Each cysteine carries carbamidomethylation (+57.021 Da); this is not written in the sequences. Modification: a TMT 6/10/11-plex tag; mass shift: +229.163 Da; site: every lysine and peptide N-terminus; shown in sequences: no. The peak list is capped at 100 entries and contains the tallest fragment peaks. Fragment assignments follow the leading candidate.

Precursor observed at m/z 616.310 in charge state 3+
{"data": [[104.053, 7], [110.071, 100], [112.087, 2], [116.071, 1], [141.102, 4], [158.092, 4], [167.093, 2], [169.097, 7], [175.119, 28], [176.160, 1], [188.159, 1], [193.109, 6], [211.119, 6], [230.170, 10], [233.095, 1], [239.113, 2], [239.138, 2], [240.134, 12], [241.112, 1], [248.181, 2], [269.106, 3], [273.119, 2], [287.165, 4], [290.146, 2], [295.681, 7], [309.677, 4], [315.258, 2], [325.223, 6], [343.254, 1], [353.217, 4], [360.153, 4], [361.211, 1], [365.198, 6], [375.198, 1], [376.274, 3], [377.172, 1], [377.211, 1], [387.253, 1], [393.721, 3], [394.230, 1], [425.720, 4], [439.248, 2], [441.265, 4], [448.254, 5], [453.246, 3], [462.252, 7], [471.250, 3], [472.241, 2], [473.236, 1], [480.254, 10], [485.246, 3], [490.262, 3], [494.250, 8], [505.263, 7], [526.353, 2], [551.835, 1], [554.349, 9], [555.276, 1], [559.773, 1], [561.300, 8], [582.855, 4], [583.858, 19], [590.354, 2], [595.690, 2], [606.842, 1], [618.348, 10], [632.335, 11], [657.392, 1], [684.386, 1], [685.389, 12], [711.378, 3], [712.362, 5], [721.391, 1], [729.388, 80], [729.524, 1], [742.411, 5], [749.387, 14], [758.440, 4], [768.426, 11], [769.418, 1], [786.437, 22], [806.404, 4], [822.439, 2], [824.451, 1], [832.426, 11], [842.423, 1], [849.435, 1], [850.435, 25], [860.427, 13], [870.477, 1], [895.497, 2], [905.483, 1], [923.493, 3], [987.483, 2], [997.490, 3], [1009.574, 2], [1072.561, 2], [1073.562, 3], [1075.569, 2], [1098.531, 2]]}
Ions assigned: y1 +R at 175.119, y2 +D at 290.146, y4 +IS at 490.262, y5 +A at 561.300, y6 +A at 632.335, y7 +P at 729.388, y7^2 at 365.198, y8 +M at 860.427, y9 +H at 997.490, y10 +T at 1098.531, b2 +M(+15.99)Q at 505.263, b3 +I at 618.348, b4 +M at 749.387, b5 +T at 850.435, b6 +H at 987.483, b6^2 at 494.250, b7^2 +M at 559.773, y1-NH3 at 158.092, y2-NH3 at 273.119, y3-NH3 at 360.153, y4-NH3 at 473.236, y7-H2O at 711.378, y7-NH3 at 712.362, y8-H2O at 842.423, b2-CH4SO at 441.265, b3-CH4SO at 554.349, b4-CH4SO at 685.389, b5-CH4SO at 786.437, b5-H2O at 832.426, b6-CH4SO at 923.493, b6-H2O^2 at 485.246, a3 at 590.354, a4 at 721.391, a5 at 822.439, int. PA-CO at 141.102, int. PA at 169.097, int. TH-CO at 211.119, int. MT at 233.095, int. TH at 239.113, int. PAA at 240.134, int. HM-CO at 241.112, int. HM at 269.106, int. PAAI at 353.217, int. PAAISD at 555.276, imm M at 104.053, imm H at 110.071, imm R-NH3 at 112.087, cleaved tag at 230.170
Candidates, best first: {"M(+15.99)QIMTHMPAAISDR": 0.99}
PTMs: oxidation on M1 | Formula: C74[13C]4H132N21[15N]O23S3 | Calculated mass: 1845.9102 Da | Explained intensity: 74% | Bonds covered: 11 of 13 | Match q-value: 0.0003 | Precursor neutral mass: 1845.908 Da | Stretches of unproven order: M1-Q2, I11-S12

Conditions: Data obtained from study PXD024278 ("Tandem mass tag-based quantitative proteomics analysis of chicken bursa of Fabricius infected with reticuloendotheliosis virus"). Sample origin: Gallus gallus. Conditions of this sample: strain: specific-pathogen-free chicken; material: bursa of Fabricius; fraction: 8. Cleaved with trypsin. Measured on Q Exactive Plus (HCD).